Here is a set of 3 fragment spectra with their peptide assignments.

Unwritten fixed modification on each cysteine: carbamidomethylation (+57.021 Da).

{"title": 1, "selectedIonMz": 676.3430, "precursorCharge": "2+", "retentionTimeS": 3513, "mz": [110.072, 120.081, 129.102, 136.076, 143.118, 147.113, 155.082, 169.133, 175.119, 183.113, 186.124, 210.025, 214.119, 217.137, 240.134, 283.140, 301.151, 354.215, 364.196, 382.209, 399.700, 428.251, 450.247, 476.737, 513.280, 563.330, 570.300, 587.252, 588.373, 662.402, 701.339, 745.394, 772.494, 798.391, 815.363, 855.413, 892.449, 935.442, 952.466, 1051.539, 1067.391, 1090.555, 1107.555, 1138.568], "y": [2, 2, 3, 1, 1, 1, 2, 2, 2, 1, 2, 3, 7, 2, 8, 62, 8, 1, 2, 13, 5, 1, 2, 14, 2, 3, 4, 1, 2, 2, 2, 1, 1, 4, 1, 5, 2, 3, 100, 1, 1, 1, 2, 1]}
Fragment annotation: 175.12 y1 +R, 513.28 y5, 570.30 y6 +G, 701.34 y7 +M, 798.39 y8 +P, 399.70 y8^2, 855.41 y9 +G, 952.47 y10 +P, 476.74 y10^2, 1051.54 y11 +V, 1138.57 y12 +S, 214.12 b2 +[+43.0058]-GI, 301.15 b3 +S, 935.44 y10-NH3, 283.14 b3-H2O, 382.21 b4-H2O, 186.12 a2, 155.08 internal-PG
Top hit: [+43.0058]-GISVPGPMGPSGPR, secure, 99%
Source protein: Collagen alpha-1(I) chain (COL1A1, P02452)
Organism: Homo sapiens

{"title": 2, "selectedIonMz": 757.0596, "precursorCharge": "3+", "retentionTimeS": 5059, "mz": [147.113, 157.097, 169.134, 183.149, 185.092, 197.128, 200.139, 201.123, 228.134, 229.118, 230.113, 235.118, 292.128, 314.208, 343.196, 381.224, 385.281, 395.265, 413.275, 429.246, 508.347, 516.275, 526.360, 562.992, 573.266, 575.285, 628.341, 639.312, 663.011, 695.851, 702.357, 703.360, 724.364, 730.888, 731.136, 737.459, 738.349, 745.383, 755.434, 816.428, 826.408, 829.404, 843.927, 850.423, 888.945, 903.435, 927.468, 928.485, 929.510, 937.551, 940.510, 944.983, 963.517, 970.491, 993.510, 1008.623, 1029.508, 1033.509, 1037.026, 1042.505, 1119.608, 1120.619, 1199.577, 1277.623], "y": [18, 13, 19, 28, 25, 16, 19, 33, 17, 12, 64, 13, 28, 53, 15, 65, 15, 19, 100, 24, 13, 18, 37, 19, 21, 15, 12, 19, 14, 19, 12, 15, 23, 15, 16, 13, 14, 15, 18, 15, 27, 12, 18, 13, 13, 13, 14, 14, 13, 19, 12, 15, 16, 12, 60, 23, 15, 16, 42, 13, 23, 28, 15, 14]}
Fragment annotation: 147.11 y1 +K, 429.25 y4 +PAN, 516.28 y5 +S, 826.41 y7 +YF, 944.98 y16^2, 993.51 y17^2 +P, 1037.03 y18^2 +S, 197.13 b2 +VP, 928.49 b8, 169.13 a2
Top hit: VPSPYEVRGFPTIYFSPANK, probable, 90%
Source protein: Protein disulfide-isomerase A3 (PDIA3, P30101)
Organism: Homo sapiens

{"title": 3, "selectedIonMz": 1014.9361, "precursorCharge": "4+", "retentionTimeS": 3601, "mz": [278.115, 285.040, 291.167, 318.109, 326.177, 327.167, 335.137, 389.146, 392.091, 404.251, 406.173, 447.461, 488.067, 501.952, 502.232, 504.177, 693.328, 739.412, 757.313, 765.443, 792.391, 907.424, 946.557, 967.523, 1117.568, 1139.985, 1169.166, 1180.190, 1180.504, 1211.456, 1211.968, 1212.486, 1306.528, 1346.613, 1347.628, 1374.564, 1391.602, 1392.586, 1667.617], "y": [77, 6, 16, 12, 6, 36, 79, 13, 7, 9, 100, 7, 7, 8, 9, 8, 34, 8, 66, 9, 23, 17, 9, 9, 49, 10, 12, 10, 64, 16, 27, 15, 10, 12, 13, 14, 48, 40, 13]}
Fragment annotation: 291.17 y3 +GSK, 404.25 y4 +I, 693.33 y6 +CE, 792.39 y7 +V, 907.42 y8 +D, 1117.57 y10 +PI, 1346.61 y12 +ND, 1391.60 y25^2, 278.12 b2 +NY, 335.14 b3 +G, 406.17 b4 +A, 1180.50 y21-NH3^2, 318.11 b3-NH3, 389.15 b4-NH3, 502.23 b5-NH3, 327.17 internal-PQT, 504.18 internal-DVCE, 757.31 internal-PQTWED
Top hit: NYGAIPQTWEDPGHNDKHTGCCGDNDPIDVCEIGSK, probable, 90%
Source protein: Inorganic pyrophosphatase (PPA1, Q15181)
Organism: Homo sapiens

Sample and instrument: Species sampled: Homo sapiens. MS2 fragmentation method: HCD.